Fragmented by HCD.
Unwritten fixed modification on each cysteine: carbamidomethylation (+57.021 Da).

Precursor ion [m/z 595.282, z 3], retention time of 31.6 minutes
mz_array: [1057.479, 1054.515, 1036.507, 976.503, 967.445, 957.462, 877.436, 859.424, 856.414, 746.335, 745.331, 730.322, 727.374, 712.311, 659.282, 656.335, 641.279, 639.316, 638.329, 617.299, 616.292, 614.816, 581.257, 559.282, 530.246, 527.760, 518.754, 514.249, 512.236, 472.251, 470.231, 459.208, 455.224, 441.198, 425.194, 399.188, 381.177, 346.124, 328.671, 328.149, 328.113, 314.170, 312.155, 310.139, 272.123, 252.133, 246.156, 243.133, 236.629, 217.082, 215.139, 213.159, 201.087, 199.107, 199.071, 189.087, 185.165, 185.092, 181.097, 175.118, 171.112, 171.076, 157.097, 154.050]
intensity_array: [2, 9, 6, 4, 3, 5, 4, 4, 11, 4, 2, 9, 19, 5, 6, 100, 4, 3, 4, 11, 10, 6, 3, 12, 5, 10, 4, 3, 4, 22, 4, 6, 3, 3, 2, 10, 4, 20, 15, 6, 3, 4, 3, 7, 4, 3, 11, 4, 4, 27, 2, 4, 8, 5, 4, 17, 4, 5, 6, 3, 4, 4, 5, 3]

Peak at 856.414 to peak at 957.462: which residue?
With a residue mass of 101.048, threonine (T) matches the gap of 101.048.

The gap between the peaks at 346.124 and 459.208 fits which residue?
The separation is 113.084, consistent with leucine or isoleucine (L/I) at residue mass 113.084.

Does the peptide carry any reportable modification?
No modifications to list.

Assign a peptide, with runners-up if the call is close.
SEELAEAPTEAPSPEAR
Match probability: 0.99
Close rivals: n/a

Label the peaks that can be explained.
656.335,y6
217.082,b2
472.251,y4
346.124,b3
727.374,y7
189.087,a2
328.671,y6++
559.282,y5
246.156,y2
856.414,y8
399.188,int EAPT
527.760,y10++
730.322,b7
1054.515,y10
201.087,int AE
310.139,int PTE-H2O
459.208,b4
659.282,b6
181.097,int PT-H2O
328.149,int PTE
1036.507,y10-H2O
185.092,int PS
957.462,y9
157.097,int PS-CO
712.311,b7-H2O
199.107,int PT
530.246,b5
470.231,y9-H2O++
236.629,y4++
512.236,b5-H2O
243.133,int EL
641.279,b6-H2O
272.123,int AEA
199.071,b2-H2O
518.754,y10-H2O++
638.329,y6-H2O
314.170,int ELA
171.112,int PT-CO
175.118,y1
441.198,b4-H2O
455.224,y4-NH3
328.113,b3-H2O
215.139,int EL-CO

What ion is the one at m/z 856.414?
At m/z 856.414: y8, corresponding to the last 8 residues (EAPSPEAR), charge 1+.

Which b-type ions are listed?
b2, b3, b4, b5, b6 and b7.